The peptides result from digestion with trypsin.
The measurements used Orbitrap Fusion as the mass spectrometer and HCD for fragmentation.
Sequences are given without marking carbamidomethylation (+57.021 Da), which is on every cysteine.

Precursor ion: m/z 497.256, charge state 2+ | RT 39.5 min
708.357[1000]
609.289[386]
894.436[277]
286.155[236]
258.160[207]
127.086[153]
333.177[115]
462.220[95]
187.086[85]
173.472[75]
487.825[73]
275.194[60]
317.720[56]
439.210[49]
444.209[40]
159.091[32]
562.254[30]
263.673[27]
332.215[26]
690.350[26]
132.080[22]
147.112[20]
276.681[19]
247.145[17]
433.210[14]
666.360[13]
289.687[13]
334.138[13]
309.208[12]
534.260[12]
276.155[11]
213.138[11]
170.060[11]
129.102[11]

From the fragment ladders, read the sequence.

The neutral mass calculated from the precursor m/z 497.256 and charge 2+ is 992.497 Da.

y-ion series, C-terminus onward, starting at 19.018 (water plus a proton):
y1 147.112: +128.094 = K
y2 276.155: +129.043 = E
y3 333.177: +57.022 = G
y4 462.220: +129.043 = E
y5 609.289: +147.069 = F
y6 708.357: +99.068 = V
y7 894.436: +186.079 = W
Interval from the last y ion to the full peptide (MH+): 99.07 = V

Match: VWVFEGEK, calculated mass 992.497 Da.

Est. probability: 99%
Labelled peaks:
147.112 → y1+
276.155 → y2+
333.177 → y3+
462.220 → y4+
609.289 → y5+
708.357 → y6+
894.436 → y7+
286.155 → b2+
129.102 → y1-H2O+
444.209 → y4-H2O+
690.350 → y6-H2O+
439.210 → y7-NH3++
258.160 → a2+
247.145 → internal-VF
334.138 → internal-FEG
433.210 → internal-VFEG
159.091 → imm W